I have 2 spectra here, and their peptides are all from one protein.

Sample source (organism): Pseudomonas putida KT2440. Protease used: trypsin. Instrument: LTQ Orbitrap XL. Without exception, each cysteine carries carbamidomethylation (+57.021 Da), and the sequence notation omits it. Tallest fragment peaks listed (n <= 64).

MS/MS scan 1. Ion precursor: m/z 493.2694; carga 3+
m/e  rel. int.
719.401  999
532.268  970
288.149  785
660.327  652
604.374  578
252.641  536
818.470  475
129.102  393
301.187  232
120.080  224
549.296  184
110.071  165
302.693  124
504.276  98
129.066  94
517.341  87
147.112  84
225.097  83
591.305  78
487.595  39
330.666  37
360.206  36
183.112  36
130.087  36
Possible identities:
  RMPFQVDSTLRK (prob. 99%)
Fragment annotation: 147.112 -> y1 | 517.341 -> y4 | 604.374 -> y5 | 302.693 -> y5^2 | 719.401 -> y6 | 360.206 -> y6^2 | 818.470 -> y7 | 288.149 -> b2 | 532.268 -> b4 | 660.327 -> b5 | 330.666 -> b5^2 | 129.102 -> y1-H2O | 130.087 -> y1-NH3 | 504.276 -> a4 | 487.595 -> parent-NH3^3 | 120.080 -> immonium F

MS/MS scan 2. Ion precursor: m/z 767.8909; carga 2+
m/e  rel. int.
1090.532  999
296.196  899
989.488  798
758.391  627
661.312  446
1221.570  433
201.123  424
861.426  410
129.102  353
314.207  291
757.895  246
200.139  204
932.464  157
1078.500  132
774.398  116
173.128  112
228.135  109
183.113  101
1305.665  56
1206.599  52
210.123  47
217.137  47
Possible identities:
  ISLMTGASLGNDLDK (prob. 99%)
Fragment annotation: 661.312 -> y6 | 774.398 -> y7 | 861.426 -> y8 | 932.464 -> y9 | 989.488 -> y10 | 1090.532 -> y11 | 1221.570 -> y12 | 201.123 -> b2 | 314.207 -> b3 | 129.102 -> y1-H2O | 183.113 -> b2-H2O | 296.196 -> b3-H2O | 173.128 -> a2

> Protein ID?
Propionyl-CoA:succinate CoA transferase (scpC, Q88RH5).

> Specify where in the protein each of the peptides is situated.
ISLMTGASLGNDLDK (60-74), RMPFQVDSTLRK (85-96).

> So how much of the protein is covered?
5% coverage, from 27 of 497 residues.